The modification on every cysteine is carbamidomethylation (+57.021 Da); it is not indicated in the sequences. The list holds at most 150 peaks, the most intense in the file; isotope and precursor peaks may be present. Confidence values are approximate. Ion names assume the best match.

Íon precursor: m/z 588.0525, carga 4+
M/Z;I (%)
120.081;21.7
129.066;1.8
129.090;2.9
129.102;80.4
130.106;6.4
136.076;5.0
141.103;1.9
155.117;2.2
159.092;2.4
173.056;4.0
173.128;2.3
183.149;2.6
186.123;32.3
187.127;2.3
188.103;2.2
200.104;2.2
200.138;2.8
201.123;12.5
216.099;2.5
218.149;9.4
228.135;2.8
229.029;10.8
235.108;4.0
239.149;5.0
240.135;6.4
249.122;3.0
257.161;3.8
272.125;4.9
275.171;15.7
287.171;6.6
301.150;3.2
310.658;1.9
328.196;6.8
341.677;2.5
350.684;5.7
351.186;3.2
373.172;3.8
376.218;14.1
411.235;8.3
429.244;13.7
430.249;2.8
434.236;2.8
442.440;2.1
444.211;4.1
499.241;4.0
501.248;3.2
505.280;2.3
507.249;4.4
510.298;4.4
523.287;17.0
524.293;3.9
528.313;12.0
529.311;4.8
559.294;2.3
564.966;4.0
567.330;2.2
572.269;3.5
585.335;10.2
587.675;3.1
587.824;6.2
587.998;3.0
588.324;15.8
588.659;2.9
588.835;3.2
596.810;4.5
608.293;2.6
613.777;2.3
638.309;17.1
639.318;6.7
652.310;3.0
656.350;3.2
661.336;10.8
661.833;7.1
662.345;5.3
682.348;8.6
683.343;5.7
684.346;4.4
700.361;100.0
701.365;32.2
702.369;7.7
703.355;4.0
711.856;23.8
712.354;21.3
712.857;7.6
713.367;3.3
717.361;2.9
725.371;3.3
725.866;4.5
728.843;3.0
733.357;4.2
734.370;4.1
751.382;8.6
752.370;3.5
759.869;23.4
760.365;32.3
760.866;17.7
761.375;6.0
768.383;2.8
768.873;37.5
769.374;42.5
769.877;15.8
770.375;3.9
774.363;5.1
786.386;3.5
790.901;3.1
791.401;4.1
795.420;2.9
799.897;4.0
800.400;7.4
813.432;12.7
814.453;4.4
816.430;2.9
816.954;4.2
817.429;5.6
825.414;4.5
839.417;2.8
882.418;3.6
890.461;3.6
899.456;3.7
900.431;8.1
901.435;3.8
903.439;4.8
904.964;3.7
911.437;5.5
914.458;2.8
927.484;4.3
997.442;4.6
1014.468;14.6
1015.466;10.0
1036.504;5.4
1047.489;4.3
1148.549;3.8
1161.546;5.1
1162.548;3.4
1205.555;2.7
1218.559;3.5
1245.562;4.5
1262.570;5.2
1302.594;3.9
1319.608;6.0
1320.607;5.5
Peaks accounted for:
* 218.15 = y2
* 275.17 = y3
* 376.22 = y4
* 523.29 = y5
* 638.31 = y6
* 1036.50 = y10
* 596.81 = y11^2+
* 661.34 = y12^2+
* 711.86 = y13^2+
* 768.87 = y14^2+
* 825.41 = y15^2+
* 911.44 = y17^2+
* 257.16 = b2
* 328.20 = b3
* 429.24 = b4
* 528.31 = b5
* 585.34 = b6
* 700.36 = b7
* 350.68 = b7^2+
* 813.43 = b8
* 927.48 = b9
* 734.37 = b14^2+
* 799.90 = b15^2+
* 200.14 = y2-H2O
* 201.12 = y2-NH3
* 505.28 = y5-H2O
* 310.66 = y6-H2O^2+
* 759.87 = y14-H2O^2+
* 760.37 = y14-NH3^2+
* 239.15 = b2-H2O
* 240.14 = b2-NH3
* 120.08 = b2-H2O^2+
* 411.24 = b4-H2O
* 510.30 = b5-H2O
* 567.33 = b6-H2O
* 682.35 = b7-H2O
* 683.34 = b7-NH3
* 341.68 = b7-H2O^2+
* 795.42 = b8-H2O
* 725.37 = b14-H2O^2+
* 725.87 = b14-NH3^2+
* 790.90 = b15-H2O^2+
* 904.96 = b17-H2O^2+
* 173.06 = internal GD
* 186.12 = internal GK
* 188.10 = internal NT-CO
* 200.10 = internal QA
* 216.10 = internal NT
* 228.14 = internal IN
* 249.12 = internal FT
* 272.13 = internal VGD
* 287.17 = internal TGK
* 301.15 = internal QAT
* 373.17 = internal TVGD
* 434.24 = internal FTGK
* 444.21 = internal DINT
* 187.13 = internal GK 13C
* 351.19 = b7^2+ 13C
* 430.25 = b4 13C
* 524.29 = y5 13C
* 529.31 = b5 13C
* 639.32 = y6 13C
* 661.83 = y12^2+ 13C
* 684.35 = b7-NH3 13C
* 701.37 = b7 13C
* 702.37 = b7 13C2
* 712.35 = y13^2+ 13C
* 712.86 = y13^2+ 13C2
* 760.87 = y14-NH3^2+ 13C
* 769.37 = y14^2+ 13C
* 769.88 = y14^2+ 13C2
* 770.38 = y14^2+ 13C3
* 791.40 = b15-H2O^2+ 13C
* 800.40 = b15^2+ 13C
Candidate sequences:
#1 KQATVGDINTERPGMLDFTGKA, high
Modifications: none | Molecular formula: C100H165N29O34S | Share of listed intensity explained: 67% | Backbone bonds with an ion: 18 of 21 | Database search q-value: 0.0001 | Protein match: Acyl-CoA-binding protein (DBI, P07108) | Residues: 33-54 | Taxon: Homo sapiens | Neutral mass: 2348.181 Da | Order not fixed by the main ion series: K1-Q2, P13-G14, K21-A22

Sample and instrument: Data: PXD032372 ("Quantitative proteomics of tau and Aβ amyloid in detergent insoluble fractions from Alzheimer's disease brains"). Taxon: Homo sapiens. The proteins underwent Lys-N digestion. Data were collected with HCD fragmentation on Orbitrap Eclipse.